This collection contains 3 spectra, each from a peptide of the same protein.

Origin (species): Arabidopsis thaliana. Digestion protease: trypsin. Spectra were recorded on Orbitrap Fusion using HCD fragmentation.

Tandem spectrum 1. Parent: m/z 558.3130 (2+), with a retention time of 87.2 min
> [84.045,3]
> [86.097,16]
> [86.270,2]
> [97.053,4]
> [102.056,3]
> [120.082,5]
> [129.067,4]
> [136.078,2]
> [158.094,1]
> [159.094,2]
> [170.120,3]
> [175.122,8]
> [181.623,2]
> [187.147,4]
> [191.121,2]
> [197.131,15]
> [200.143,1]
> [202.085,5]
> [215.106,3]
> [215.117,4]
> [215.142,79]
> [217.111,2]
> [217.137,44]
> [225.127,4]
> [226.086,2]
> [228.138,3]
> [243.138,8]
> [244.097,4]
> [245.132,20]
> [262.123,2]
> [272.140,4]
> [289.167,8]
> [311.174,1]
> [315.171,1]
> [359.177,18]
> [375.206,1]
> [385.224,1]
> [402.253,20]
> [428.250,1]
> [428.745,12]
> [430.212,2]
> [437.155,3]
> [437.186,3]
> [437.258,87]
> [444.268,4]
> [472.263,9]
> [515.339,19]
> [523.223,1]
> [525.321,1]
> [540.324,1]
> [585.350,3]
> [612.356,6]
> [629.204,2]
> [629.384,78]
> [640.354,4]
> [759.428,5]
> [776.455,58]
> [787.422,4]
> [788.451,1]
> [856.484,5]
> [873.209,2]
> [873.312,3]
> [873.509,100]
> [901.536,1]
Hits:
- EIPFNLINR (prob. 99%)
Peak annotations:
m/z 175.122: y1
m/z 289.167: y2
m/z 402.253: y3
m/z 515.339: y4
m/z 629.384: y5
m/z 776.455: y6
m/z 873.509: y7
m/z 437.258: y7++
m/z 243.138: b2
m/z 158.094: y1-NH3
m/z 272.140: y2-NH3
m/z 385.224: y3-NH3
m/z 612.356: y5-NH3
m/z 759.428: y6-NH3
m/z 856.484: y7-NH3
m/z 428.745: y7-NH3++
m/z 225.127: b2-H2O
m/z 102.056: a1
m/z 215.142: a2
m/z 200.143: internal NL-CO
m/z 217.137: internal PF-CO
m/z 228.138: internal NL
m/z 245.132: internal PF
m/z 262.123: internal FN
m/z 359.177: internal PFN
m/z 375.206: internal FNL
m/z 472.263: internal IPFN
m/z 585.350: internal PFNLI
m/z 84.045: imm. E-H2O
m/z 86.097: imm. L/I
m/z 120.082: imm. F

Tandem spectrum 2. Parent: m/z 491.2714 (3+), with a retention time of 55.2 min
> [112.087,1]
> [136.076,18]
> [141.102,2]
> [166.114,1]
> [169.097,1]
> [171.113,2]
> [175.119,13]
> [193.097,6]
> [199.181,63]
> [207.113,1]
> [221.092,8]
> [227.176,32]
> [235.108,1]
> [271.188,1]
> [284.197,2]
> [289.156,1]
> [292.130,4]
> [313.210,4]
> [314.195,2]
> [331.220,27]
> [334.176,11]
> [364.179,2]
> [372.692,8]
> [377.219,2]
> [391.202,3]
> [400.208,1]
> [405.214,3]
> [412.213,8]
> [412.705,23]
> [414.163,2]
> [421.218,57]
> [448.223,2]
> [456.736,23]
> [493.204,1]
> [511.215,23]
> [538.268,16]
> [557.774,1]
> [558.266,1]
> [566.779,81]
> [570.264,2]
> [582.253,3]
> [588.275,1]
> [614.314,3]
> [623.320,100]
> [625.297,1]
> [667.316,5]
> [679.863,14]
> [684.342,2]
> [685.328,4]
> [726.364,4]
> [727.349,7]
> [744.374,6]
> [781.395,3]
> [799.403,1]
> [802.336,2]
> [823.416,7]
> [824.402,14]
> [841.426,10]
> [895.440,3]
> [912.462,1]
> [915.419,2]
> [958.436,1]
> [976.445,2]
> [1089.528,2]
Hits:
- LLLGYAPPNSDRR (prob. 99%)
Peak annotations:
m/z 175.119: y1
m/z 331.220: y2
m/z 166.114: y2++
m/z 744.374: y6
m/z 372.692: y6++
m/z 841.426: y7
m/z 421.218: y7++
m/z 912.462: y8
m/z 456.736: y8++
m/z 538.268: y9++
m/z 566.779: y10++
m/z 623.320: y11++
m/z 679.863: y12++
m/z 227.176: b2
m/z 313.210: y2-H2O
m/z 314.195: y2-NH3
m/z 726.364: y6-H2O
m/z 727.349: y6-NH3
m/z 364.179: y6-NH3++
m/z 823.416: y7-H2O
m/z 824.402: y7-NH3
m/z 412.213: y7-H2O++
m/z 412.705: y7-NH3++
m/z 895.440: y8-NH3
m/z 448.223: y8-NH3++
m/z 557.774: y10-H2O++
m/z 558.266: y10-NH3++
m/z 614.314: y11-H2O++
m/z 199.181: a2
m/z 141.102: internal AP-CO
m/z 169.097: internal AP
m/z 171.113: internal LG
m/z 193.097: internal GY-CO
m/z 207.113: internal YA-CO
m/z 221.092: internal GY
m/z 235.108: internal YA
m/z 284.197: internal LLG
m/z 292.130: internal GYA
m/z 334.176: internal LGY
m/z 405.214: internal LGYA
m/z 414.163: internal PNSD
m/z 511.215: internal PPNSD
m/z 570.264: internal PNSDR
m/z 667.316: internal PPNSDR
m/z 112.087: imm. R-NH3
m/z 136.076: imm. Y

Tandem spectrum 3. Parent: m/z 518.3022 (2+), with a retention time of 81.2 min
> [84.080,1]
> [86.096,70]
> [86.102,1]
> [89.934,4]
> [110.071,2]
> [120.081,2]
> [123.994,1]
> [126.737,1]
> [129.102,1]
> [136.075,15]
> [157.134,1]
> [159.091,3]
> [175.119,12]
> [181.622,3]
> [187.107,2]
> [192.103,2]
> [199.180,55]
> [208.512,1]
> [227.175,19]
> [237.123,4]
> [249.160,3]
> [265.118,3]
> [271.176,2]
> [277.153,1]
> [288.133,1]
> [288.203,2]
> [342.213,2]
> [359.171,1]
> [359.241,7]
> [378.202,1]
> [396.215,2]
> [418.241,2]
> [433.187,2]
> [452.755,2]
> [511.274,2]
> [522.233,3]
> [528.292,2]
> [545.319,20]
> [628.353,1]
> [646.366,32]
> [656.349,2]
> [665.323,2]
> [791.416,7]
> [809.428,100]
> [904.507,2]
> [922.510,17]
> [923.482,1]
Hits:
- ILYTWAIR (prob. 99%)
Peak annotations:
m/z 175.119: y1
m/z 288.203: y2
m/z 359.241: y3
m/z 545.319: y4
m/z 646.366: y5
m/z 809.428: y6
m/z 922.510: y7
m/z 227.175: b2
m/z 271.176: y2-NH3
m/z 342.213: y3-NH3
m/z 528.292: y4-NH3
m/z 628.353: y5-H2O
m/z 791.416: y6-H2O
m/z 396.215: y6-H2O++
m/z 904.507: y7-H2O
m/z 452.755: y7-H2O++
m/z 199.180: a2
m/z 237.123: internal YT-CO
m/z 249.160: internal LY-CO
m/z 265.118: internal YT
m/z 277.153: internal LY
m/z 288.133: internal TW
m/z 359.171: internal TWA
m/z 378.202: internal LYT
m/z 522.233: internal YTWA
m/z 86.096: imm. L/I
m/z 136.075: imm. Y
m/z 159.091: imm. W

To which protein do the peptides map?
(thale cress) hypothetical protein (At2g30710, A0A178VNP5).

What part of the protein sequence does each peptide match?
LLLGYAPPNSDRR (155-167), ILYTWAIR (230-237), EIPFNLINR (353-361).

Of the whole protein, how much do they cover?
They cover 30 of 440 residues (7%).